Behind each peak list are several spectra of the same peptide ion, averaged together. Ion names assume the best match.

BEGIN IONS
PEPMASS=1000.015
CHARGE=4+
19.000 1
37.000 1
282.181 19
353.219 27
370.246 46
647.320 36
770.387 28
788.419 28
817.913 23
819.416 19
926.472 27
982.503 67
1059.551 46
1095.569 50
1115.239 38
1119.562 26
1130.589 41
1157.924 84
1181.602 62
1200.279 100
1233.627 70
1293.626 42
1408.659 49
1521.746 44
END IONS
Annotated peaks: y7 (788.419), y9 (982.503), y10 (1119.562), y12 (1293.626), y12^2 (647.320), y13 (1408.659), y14 (1521.746), y15^2 (817.913), y20^2 (1059.551), y22^2 (1130.589), y32^3 (1115.239), y34^3 (1157.924), y35^3 (1181.602), y37^3 (1233.627)
Top hit: VGAAVGAGAGN(+0.98)EERVDALVAAGVDVLLIDSSHGHSEGVLQR
Conf.: 90%
Alternative assignments: nothing close
Chemical formula: C169H278N52O60; Matched intensity: 67%; Order not shown by the fragments: V1-A4, V5-G6, G8-A9, G10-V19, G22-L26, G33-H34, S35-R41

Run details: The biological source of the sample is Escherichia coli. Fragmented by HCD.